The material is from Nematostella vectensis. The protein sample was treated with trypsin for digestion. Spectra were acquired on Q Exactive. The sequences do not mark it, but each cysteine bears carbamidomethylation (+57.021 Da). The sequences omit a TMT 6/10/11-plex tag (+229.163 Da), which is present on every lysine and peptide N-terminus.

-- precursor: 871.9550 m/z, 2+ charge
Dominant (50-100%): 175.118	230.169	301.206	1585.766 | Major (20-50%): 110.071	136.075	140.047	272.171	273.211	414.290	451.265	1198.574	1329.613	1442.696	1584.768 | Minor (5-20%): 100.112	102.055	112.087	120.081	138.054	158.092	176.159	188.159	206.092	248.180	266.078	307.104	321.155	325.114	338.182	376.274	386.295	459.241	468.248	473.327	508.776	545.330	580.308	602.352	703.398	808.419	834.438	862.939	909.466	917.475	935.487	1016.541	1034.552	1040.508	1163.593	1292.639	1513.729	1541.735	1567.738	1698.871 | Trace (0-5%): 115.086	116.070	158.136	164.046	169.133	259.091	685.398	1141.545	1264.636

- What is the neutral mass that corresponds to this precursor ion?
  It comes to 1741.895 Da, via (m/z − 1.00728) × 2.

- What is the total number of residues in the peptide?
  Its length is 13 residues.

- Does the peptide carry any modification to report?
  No, there is none to report.

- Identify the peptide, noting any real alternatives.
  AIMGTMTVEEIYR (prob. 99%)

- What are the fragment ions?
  175.118: y1
338.182: y2
451.265: y3
580.308: y4
808.419: y6
909.466: y7
1040.508: y8
1141.545: y9
1198.574: y10
1329.613: y11
1442.696: y12
301.206: b1
414.290: b2
545.330: b3
602.352: b4
703.398: b5
834.438: b6
935.487: b7
1034.552: b8
1163.593: b9
1292.639: b10
158.092: y1-NH3
321.155: y2-NH3
917.475: b7-H2O
1016.541: b8-H2O
273.211: a1
386.295: a2
1264.636: a10
862.939: p-H2O++
259.091: int EE
102.055: immonium E
112.087: immonium R-NH3
136.075: immonium Y
230.169: whole tag

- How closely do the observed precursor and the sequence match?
  +0.5 ppm, based on a calculated m/z of 871.9546.